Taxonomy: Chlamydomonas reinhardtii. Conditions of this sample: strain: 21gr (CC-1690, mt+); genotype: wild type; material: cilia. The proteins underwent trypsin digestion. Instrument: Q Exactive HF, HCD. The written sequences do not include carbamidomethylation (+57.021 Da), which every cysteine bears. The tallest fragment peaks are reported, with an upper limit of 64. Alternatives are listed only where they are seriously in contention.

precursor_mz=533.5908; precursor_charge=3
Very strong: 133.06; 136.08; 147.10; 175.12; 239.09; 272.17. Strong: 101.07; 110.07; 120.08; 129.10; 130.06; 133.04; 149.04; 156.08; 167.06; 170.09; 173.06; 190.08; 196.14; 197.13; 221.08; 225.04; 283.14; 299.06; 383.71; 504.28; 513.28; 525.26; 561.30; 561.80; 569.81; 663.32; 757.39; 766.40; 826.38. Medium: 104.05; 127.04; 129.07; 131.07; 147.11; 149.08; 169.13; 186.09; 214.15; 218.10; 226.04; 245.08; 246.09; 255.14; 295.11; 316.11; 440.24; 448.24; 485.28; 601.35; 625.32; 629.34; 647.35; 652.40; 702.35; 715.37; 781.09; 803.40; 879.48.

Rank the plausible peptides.
1. MREIVHIQGGQCGN	99%

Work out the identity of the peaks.
101.07 is immonium Q; 104.05 is immonium M; 110.07 is immonium H; 133.04 is immonium C(cam); 133.06 is y1; 173.06 is y2-NH3; 190.08 is y2; 383.71 is b6++; 440.24 is b7++; 504.28 is b8++; 561.30 is b10++; 601.35 is a5; 625.32 is b11++; 629.34 is b5; 766.40 is b6; 879.48 is b7

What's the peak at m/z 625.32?
Ion b11++ is the peak at m/z 625.32: the first 11 residues (MREIVHIQGGQ), charge 2+.

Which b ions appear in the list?
b5, b6, b7, b8, b10 and b11.

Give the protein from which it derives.
Tubulin beta-1/beta-2 chain (TUBB1, P04690), residues 1 to 14.

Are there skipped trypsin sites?
Missed after R2; count 1.